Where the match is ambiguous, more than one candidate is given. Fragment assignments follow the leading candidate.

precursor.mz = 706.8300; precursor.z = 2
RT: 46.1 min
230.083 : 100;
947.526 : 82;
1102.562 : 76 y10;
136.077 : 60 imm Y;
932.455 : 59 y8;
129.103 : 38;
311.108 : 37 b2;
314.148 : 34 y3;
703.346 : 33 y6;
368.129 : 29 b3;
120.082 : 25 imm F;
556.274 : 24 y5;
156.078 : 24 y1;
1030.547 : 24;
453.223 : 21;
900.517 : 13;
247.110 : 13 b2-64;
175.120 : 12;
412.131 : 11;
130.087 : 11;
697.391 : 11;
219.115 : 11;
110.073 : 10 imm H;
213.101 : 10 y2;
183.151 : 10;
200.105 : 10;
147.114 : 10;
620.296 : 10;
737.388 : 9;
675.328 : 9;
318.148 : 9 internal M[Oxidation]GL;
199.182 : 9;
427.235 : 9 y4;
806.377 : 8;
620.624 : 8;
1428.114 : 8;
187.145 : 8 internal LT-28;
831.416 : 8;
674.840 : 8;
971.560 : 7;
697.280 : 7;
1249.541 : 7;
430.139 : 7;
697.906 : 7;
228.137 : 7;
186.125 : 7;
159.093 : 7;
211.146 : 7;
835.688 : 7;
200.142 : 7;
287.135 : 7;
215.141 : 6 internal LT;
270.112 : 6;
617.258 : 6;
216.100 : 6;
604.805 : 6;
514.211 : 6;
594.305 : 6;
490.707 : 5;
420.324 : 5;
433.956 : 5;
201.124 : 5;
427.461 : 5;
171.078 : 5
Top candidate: YM[Oxidation]GLTQFELTGH 99%
Modified residues: oxidation on M2
Formula: C63H93N15O20S
Calculated mass: 1411.6442 Da
Mass error: +0.9 ppm
Share of listed intensity explained: 44%
Cleavages seen: 9 of 11
From protein: Hypoxia-inducible factor 1-alpha (HIF1A, Q16665)
Location: 119-130
Taxon: Homo sapiens

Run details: Species sampled: Homo sapiens. These are HCD spectra.